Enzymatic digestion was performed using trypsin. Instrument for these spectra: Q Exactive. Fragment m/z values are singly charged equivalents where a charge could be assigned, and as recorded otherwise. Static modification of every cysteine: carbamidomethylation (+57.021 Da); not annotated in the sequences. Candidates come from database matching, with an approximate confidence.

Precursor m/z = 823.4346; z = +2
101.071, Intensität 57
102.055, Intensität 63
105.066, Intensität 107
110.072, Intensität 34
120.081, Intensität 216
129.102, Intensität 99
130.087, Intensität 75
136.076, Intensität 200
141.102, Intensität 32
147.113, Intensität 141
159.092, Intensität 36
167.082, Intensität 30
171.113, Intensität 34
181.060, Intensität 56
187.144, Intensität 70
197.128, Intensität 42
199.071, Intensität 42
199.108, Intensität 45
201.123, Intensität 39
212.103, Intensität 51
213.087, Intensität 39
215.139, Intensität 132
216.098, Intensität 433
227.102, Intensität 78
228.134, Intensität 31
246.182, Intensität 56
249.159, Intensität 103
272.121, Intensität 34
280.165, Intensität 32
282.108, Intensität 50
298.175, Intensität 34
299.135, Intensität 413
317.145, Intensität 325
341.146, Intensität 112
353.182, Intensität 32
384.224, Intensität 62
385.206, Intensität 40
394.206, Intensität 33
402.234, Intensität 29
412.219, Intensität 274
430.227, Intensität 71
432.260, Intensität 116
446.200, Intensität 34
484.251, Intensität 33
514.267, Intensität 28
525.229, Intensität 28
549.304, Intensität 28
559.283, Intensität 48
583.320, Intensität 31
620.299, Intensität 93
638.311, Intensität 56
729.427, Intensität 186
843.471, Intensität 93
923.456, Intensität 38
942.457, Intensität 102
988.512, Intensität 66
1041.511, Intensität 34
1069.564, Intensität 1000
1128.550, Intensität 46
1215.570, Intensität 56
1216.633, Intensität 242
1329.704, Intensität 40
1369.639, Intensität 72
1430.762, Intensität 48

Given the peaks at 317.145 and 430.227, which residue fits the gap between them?
Gap: 113.082 | Match: leucine or isoleucine (L/I) | Residue mass: 113.084

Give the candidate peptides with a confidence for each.
SQTLFPENPSIWVK
Posterior probability: 99%

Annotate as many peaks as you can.
101.071 is imm(Q), 102.055 is imm(E), 120.081 is imm(F), 129.102 is y1-H2O, 130.087 is y1-NH3, 147.113 is y1, 159.092 is imm(W), 187.144 is int(TL-CO), 197.128 is int(TL-H2O), 199.071 is b2-NH3, 199.108 is int(PE-CO), 201.123 is int(SI), 212.103 is int(NP), 215.139 is int(TL), 216.098 is b2, 227.102 is int(PE), 246.182 is y2, 280.165 is int(PSI-H2O), 298.175 is int(PSI), 299.135 is b3-H2O, 317.145 is b3, 341.146 is int(PEN), 402.234 is a4, 412.219 is b4-H2O, 430.227 is b4, 432.260 is y3, 484.251 is int(PSIW), 525.229 is int(PENPS), 559.283 is b5-H2O, 583.320 is int(PSIWV), 638.311 is int(PENPSI), 729.427 is y6, 843.471 is y7, 1069.564 is y9, 1216.633 is y10, 1430.762 is y12

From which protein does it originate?
Transmembrane protein 214 (tmem214, F1QEL0), residues 117 to 130.

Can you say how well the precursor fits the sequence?
Taking 823.4329 as the calculated m/z, the error equals +2.1 ppm.